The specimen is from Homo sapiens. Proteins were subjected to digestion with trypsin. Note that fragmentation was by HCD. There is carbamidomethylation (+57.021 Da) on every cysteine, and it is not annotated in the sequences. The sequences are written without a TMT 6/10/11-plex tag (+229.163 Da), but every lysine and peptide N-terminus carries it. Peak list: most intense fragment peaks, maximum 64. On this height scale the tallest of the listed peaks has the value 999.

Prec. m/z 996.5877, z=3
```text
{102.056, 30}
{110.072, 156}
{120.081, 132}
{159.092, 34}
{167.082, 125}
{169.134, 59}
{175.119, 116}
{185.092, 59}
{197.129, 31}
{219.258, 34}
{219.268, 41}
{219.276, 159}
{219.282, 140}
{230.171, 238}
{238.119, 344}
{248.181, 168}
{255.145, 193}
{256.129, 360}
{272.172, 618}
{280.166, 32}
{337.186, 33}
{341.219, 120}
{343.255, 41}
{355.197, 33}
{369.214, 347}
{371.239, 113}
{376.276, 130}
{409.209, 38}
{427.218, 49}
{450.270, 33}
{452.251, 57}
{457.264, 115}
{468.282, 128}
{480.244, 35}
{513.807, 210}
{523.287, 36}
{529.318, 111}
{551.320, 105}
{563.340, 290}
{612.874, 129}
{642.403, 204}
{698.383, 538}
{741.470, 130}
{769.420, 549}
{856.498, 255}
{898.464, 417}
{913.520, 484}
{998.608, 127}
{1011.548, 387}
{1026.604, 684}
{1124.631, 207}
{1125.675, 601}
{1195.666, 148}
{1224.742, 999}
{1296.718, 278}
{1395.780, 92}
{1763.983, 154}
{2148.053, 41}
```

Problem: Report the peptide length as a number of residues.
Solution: A total of 27 residues.

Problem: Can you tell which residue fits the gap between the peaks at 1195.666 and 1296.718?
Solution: The step is 101.052; threonine (T) has residue mass 101.048 and matches it.

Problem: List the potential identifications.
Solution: LGELVDGLVVPSALVTAILEAPVTEPR
Chance of being right: 0.99

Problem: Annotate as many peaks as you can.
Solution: y1 = 175.119; y2 = 272.172; y6 = 698.383; y7 = 769.420; y8 = 898.464; y9 = 1011.548; y10 = 1124.631; y11 = 1195.666; y12 = 1296.718; y13 = 1395.780; y17 = 1763.983; b1 = 343.255; b3 = 529.318; b4 = 642.403; b5 = 741.470; b6 = 856.498; b7 = 913.520; b8 = 1026.604; b9 = 1125.675; b10 = 1224.742; y2-NH3 = 255.145; a8 = 998.608; PS-H2O internal = 167.082; VP-CO internal = 169.134; PS internal = 185.092; VP internal = 197.129; PSA-H2O internal = 238.119; PSA internal = 256.129; VPSA internal = 355.197; PSAL internal = 369.214; PVTE internal = 427.218; PSALV internal = 468.282; E immonium = 102.056; intact tag = 230.171

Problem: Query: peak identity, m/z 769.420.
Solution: At m/z 769.420: y7, corresponding to the last 7 residues (APVTEPR), charge 1+.

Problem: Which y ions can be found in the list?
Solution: y1, y2, y6, y7, y8, y9, y10, y11, y12, y13 and y17.